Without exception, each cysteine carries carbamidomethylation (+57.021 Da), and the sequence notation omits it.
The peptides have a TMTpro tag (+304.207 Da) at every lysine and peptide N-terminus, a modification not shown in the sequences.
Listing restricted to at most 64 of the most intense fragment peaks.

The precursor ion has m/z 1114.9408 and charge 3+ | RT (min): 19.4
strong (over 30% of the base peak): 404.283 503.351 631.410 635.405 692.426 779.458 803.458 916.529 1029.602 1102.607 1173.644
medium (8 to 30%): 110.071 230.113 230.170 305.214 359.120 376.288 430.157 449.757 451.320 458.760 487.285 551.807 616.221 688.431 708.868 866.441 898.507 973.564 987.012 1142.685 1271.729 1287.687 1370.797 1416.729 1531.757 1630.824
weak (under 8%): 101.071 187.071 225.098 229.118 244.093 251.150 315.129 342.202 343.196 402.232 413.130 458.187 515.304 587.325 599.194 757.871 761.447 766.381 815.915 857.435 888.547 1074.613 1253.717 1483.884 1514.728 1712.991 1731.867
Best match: VVQGDIGEANEDVTQIVEILHSGPSK 0.99
Chemical formula: C133[13C]14H242N34[15N]4O49; Precursor mass error: +1.2 ppm; Matched intensity: 80%; Backbone bonds with an ion: 23 of 25; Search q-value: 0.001; Protein: ATP-dependent RNA helicase DDX42 (Ddx42, Q810A7); Organism: Mus musculus
Assigned peaks: 779.458 [y5], 692.426 [y4], 803.458 [b5], 404.283 [b1], 1102.607 [b8], 503.351 [b2], 635.405 [y3], 1029.602 [y7], 1173.644 [b9], 631.410 [b3], 110.071 [imm H], 1531.757 [b12], 973.564 [b7], 458.760 [y6²⁺], 1370.797 [y10], 451.320 [y1], 1271.729 [y9], 376.288 [a1], 305.214 [whole tag], 230.113 [int TQ], 1630.824 [b13], 1142.685 [y8], 1287.687 [b10], 1416.729 [b11], 898.507 [y6-H2O], 688.431 [b4], 359.120 [int NED], 430.157 [int ANED], 449.757 [y6-H2O²⁺], 1483.884 [y11], 244.093 [int NE], 225.098 [int HS], 515.304 [y7²⁺], 342.202 [int IVE], 761.447 [y5-H2O], 251.150 [int LH], 343.196 [int TQI], 101.071 [imm Q], 1712.991 [y13], 1731.867 [b14], 315.129 [int EAN], 458.187 [int NEDV], 1253.717 [y9-H2O], 187.071 [int GE], 1514.728 [b12-NH3], 229.118 [int DI], 1074.613 [a8]

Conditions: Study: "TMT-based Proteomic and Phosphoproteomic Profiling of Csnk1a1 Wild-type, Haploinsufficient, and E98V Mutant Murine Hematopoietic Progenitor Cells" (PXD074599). In terms of species, the sample is from Mus musculus. The proteins had been digested by trypsin. The fragmentation method was HCD, and the measurements were made on Orbitrap Exploris 480.